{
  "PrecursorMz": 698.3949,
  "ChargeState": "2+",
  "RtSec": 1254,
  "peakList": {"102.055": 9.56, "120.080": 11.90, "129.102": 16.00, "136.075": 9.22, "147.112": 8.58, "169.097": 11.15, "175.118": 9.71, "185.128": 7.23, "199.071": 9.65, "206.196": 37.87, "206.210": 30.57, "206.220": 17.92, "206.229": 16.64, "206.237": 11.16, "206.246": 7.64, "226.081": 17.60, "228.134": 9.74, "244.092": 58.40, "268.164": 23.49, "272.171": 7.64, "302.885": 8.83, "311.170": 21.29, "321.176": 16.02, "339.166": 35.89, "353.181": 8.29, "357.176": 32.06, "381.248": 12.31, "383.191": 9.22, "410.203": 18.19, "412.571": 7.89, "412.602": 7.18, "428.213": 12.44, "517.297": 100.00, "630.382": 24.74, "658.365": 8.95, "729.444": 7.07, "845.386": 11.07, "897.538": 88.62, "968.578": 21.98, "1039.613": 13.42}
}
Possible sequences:
- ENLAAPAVLPVSSK (0.99)
Molecular formula: C62H106N16O20 | Theoretical neutral mass: 1394.7769 Da | Intensity explained: 71% | Protein: Nascent polypeptide-associated complex subunit alpha, muscle-specific form (Naca, P70670) | Neutral mass: 1394.775 Da | Order not fixed by the main ion series: E1-N2, P6-A7, P10-V11
Peak labels: 102.055 -> a(1); 129.102 -> y(1)-H2O; 147.112 -> y(1); 169.097 -> int(AP); 185.128 -> int(LA); 226.081 -> b(2)-H2O; 228.134 -> int(NL); 244.092 -> b(2); 268.164 -> int(PAV); 311.170 -> int(AAPA); 321.176 -> y(3); 339.166 -> b(3)-H2O; 357.176 -> b(3); 381.248 -> int(PAVL); 410.203 -> b(4)-H2O; 428.213 -> b(4); 517.297 -> y(5); 630.382 -> y(6); 729.444 -> y(7); 897.538 -> y(9); 968.578 -> y(10); 1039.613 -> y(11)

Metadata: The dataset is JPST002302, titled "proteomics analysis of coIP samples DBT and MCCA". The sample under study is from Mus musculus. The sample: treatment: anti-MCCA antibody pull-down. enzyme=trypsin. Note that the data were acquired on Q Exactive with HCD fragmentation.